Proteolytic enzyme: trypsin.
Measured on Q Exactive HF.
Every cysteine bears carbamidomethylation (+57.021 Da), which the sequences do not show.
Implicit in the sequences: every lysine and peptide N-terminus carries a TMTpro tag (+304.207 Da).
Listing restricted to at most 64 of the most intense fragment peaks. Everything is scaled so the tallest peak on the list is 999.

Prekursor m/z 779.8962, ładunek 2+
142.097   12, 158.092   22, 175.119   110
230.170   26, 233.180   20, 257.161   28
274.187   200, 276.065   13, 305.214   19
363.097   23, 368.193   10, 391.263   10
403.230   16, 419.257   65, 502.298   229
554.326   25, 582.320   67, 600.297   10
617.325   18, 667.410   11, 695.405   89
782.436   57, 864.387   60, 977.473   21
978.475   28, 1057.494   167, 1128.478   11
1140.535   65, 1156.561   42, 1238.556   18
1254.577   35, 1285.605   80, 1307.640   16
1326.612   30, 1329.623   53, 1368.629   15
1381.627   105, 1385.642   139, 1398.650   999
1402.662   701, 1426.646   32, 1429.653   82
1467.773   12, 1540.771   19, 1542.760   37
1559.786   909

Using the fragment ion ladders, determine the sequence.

For the precursor at m/z 779.8962 in charge state 2+, the neutral mass is 1557.778 Da.

Starting from water plus a proton (19.018), the y series reads from the C-terminus:
y1 175.119: +156.101 = R
y2 274.187: +99.068 = V
y3 403.230: +129.043 = E
y4 502.298: +99.068 = V
y5 617.325: +115.027 = D
y7 864.387: +247.062 = a mass that would fit C(+57.02) + S
y8 977.473: +113.086 = L/I
y9 1140.535: +163.062 = Y
Gap from the last y ion to MH+: 418.25 = N with the terminal +304.21

Stepping through the b ions from the N-terminus, beginning from a proton (1.007):
b1 419.257: +418.250 = N with the terminal +304.21
b2 582.320: +163.063 = Y
b3 695.405: +113.085 = L/I
b4 782.436: +87.031 = S
b6 1057.494: +275.058 = a mass that would fit C(+57.02) + D
b7 1156.561: +99.067 = V
b8 1285.605: +129.044 = E
Interval from the last b ion to the full peptide (MH+ less H2O): 255.17 = a mass that would fit R + V

Joining the ladders at b 782.436 and y 617.325: 160.03 = C(+57.02)

The assignment is NYLSCDVEVR, and calculation gives its mass as 1557.778 Da. Note that the steps do not separate L from I.

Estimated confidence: confident
Peak identities: 175.119 y1 | 274.187 y2 | 403.230 y3 | 502.298 y4 | 617.325 y5 | 864.387 y7 | 977.473 y8 | 1140.535 y9 | 419.257 b1 | 582.320 b2 | 695.405 b3 | 782.436 b4 | 1057.494 b6 | 1156.561 b7 | 1285.605 b8 | 158.092 y1-NH3 | 257.161 y2-NH3 | 600.297 y5-NH3 | 391.263 a1 | 554.326 a2 | 667.410 a3 | 363.097 SCD internal | 305.214 tag ion